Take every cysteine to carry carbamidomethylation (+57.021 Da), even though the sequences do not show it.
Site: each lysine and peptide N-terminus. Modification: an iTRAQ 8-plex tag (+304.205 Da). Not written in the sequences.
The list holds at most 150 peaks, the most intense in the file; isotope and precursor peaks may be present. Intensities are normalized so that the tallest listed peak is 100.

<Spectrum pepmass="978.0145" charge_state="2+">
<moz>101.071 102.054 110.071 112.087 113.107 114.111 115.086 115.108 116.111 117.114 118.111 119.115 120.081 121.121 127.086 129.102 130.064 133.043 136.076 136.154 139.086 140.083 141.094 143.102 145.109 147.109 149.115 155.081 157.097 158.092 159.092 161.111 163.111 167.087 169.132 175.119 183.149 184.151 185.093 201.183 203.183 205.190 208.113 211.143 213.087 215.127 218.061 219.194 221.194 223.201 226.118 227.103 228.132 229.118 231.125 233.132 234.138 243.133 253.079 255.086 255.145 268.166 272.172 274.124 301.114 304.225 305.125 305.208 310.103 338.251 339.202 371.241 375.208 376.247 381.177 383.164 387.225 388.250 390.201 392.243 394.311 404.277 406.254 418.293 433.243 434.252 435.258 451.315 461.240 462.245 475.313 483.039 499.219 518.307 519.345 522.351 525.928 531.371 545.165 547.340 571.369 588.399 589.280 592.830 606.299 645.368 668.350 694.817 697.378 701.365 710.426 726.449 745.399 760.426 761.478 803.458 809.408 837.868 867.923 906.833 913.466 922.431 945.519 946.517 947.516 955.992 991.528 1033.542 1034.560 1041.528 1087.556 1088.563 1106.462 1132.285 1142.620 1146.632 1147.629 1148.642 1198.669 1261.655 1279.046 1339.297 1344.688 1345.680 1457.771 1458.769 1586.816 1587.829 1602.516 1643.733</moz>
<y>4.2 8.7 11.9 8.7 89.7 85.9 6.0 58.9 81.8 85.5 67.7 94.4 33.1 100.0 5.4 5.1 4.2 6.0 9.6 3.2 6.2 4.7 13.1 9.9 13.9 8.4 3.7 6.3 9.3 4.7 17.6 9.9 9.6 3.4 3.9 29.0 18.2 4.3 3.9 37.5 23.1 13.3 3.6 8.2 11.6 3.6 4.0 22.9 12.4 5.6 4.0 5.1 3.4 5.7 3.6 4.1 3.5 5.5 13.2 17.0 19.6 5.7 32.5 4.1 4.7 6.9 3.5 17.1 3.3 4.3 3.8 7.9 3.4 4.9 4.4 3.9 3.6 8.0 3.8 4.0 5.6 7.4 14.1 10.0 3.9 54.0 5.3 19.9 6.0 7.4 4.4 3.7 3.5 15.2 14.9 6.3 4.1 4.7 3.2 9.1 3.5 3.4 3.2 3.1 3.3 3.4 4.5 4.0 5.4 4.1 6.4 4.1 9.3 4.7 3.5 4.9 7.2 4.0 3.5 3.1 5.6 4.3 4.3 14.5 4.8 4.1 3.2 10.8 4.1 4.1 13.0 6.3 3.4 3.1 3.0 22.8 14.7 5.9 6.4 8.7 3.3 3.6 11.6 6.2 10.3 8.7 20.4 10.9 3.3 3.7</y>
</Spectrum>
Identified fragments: 102.054 -> immonium E; 112.087 -> immonium R-NH3; 113.107 -> reporter; 114.111 -> reporter; 115.108 -> reporter; 116.111 -> reporter; 117.114 -> reporter; 118.111 -> reporter; 119.115 -> reporter; 121.121 -> reporter; 158.092 -> y1-NH3; 159.092 -> immonium W; 175.119 -> y1; 255.145 -> y2-NH3; 272.172 -> y2; 371.241 -> y3; 390.201 -> int(LEF); 406.254 -> a1; 434.252 -> b1; 435.258 -> b1 M+1; 518.307 -> y4; 519.345 -> a2; 547.340 -> b2; 745.399 -> b4-CH4SO; 760.426 -> y6; 809.408 -> b4; 945.519 -> b6-CH4SO; 946.517 -> y7; 947.516 -> y7 M+1; 1033.542 -> y8; 1146.632 -> y9; 1147.629 -> y9 M+1; 1148.642 -> y9 M+2; 1261.655 -> y10; 1344.688 -> y11-CH4SO; 1345.680 -> y11-CH4SO M+1; 1457.771 -> y12-CH4SO; 1458.769 -> y12-CH4SO M+1
Leading candidate: EIM(ox)DLSWLEFVPR
Chance of being right: 99%
Lower-ranked matches: nothing close
Modified residues: oxidation on M3
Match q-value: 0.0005
Protein's organism: Phaeodactylum tricornutum
Observed mass: 1954.014 Da

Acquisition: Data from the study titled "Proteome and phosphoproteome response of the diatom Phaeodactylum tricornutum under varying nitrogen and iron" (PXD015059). The specimen is from Phaeodactylum tricornutum. Recorded for this sample: material: cells. The protease here was trypsin. Instrument = LTQ Orbitrap Velos.